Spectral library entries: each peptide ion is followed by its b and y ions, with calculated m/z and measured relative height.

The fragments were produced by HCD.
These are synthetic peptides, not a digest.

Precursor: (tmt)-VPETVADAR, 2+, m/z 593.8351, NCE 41
175.119 22 y1
246.156 100 y2
329.239 35 b1
361.183 2 y3
432.220 1 y4
531.289 1 y5
555.334 6 b3
632.336 7 y6
656.382 9 b4
755.450 3 b5
761.379 2 y7
826.487 1 b6
858.432 27 y8
941.514 6 b7

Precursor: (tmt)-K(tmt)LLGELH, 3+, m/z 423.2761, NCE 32
156.077 54 y1
269.161 8 y2
294.218 3 b1^2
350.760 4 b2^2
407.302 6 b3^2
435.812 11 b4^2
500.334 100 b5^2
556.876 26 b6^2
999.660 3 b5

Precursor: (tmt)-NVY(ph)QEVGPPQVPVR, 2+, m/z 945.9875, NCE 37
175.119 53 y1
274.187 4 y2
344.213 100 b1
371.240 75 y3
443.282 61 b2
470.309 25 y4
598.367 5 y5
686.311 25 b3
695.420 12 y6
792.473 58 y7
814.370 21 b4
849.494 70 y8
943.412 53 b5
948.562 43 y9
1042.481 37 b6
1077.605 19 y10
1099.502 42 b7
1196.555 3 b8
1205.664 15 y11
1421.666 4 b10
1448.693 12 y12
1520.735 5 b11
1547.762 10 y13

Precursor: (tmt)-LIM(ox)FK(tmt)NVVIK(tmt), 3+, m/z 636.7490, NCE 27
343.254 41 b1
376.276 39 y1
456.338 21 b2
489.360 41 y2
554.354 34 b5^2
579.902 16 y6^2
588.428 71 y3
611.375 39 b6^2
653.437 17 y7^2
660.909 100 b7^2
687.497 18 y4
710.444 50 b8^2
726.954 26 y8^2
766.986 18 b9^2
783.496 25 y9^2
801.540 15 y5

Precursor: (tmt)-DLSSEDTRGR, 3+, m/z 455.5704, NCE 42
175.119 10 y1
194.624 3 y3^2
232.140 18 y2
245.148 100 y4^2
302.662 5 y5^2
345.197 35 b1
367.183 1 y6^2
410.699 1 y7^2
454.215 5 y8^2
458.281 16 b2
489.289 3 y4
510.757 10 y9^2
545.313 14 b3
595.796 1 b9^2
632.345 6 b4
761.388 5 b5
876.415 9 b6

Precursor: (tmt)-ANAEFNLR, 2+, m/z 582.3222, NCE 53
175.119 93 y1
288.203 15 y2
301.207 50 b1
375.201 3 y6^2
402.246 5 y3
415.250 100 b2
486.287 68 b3
549.314 12 y4
615.330 66 b4
678.357 2 y5
749.394 2 y6
762.398 5 b5
876.441 1 b6

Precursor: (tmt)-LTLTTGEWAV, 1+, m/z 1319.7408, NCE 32
343.254 33 b1
375.203 2 y3
444.302 46 b2
557.386 51 b3
658.434 49 b4
759.481 30 b5
763.362 2 y7
816.503 27 b6
945.545 100 b7
1131.625 43 b8
1202.662 30 b9

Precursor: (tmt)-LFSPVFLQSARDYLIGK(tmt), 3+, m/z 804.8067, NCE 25
343.254 25 b1
433.297 25 y2
795.946 75 b12^2
822.529 25 y5
918.533 50 y14^2
962.049 25 y15^2
990.561 25 b15^2
1035.583 100 y16^2

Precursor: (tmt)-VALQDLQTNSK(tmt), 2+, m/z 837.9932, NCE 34
329.239 82 b1
376.276 33 y1
400.276 67 b2
463.308 28 y2
513.360 54 b3
577.351 31 y3
641.418 37 b4
678.398 43 y4
756.445 100 b5
806.457 38 y5
869.529 21 b6
919.541 64 y6
997.588 24 b7
1034.568 34 y7
1162.627 33 y8
1275.711 23 y9
1346.748 57 y10

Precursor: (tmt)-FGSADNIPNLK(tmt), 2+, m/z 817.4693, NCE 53
376.276 49 y1
377.239 68 b1
434.260 47 b2
489.360 17 y2
521.292 47 b3
592.329 20 b4
603.403 7 y3
700.456 14 y4
707.356 100 b5
821.399 36 b6
934.483 2 b7

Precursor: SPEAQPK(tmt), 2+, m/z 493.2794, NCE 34
185.092 15 b2
314.135 19 b3
376.276 15 y1
385.172 14 b4
449.763 6 y6^2
473.328 100 y2
513.230 6 b5
601.387 8 y3
672.424 11 y4
801.467 5 y5